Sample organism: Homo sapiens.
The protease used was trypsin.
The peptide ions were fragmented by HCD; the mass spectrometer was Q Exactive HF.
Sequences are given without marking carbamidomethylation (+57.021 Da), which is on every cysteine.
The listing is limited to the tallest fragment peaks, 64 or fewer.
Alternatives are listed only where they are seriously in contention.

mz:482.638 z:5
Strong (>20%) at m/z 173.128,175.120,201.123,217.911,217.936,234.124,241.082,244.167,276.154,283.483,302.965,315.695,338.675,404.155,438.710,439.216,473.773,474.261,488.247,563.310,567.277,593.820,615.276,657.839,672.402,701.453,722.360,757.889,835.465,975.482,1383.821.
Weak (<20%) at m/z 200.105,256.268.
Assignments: b8++ 488.247; b11++ 657.839; y4 567.277; b13++ 757.889; b12++ 722.360; b7++ 438.710; y2 276.154; b8 975.482
Proposed peptide: KHRDHAMVPLEEAAQEYQEK (prob. 90%)
Molecular formula: C103H161N31O34S
Monoisotopic mass: 2408.1543 Da
Intensity explained: 28%
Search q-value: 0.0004
Protein's organism: Homo sapiens
Stretches of unproven order: K1-M7, P9-E11, A14-E16, Y17-Q18, E19-K20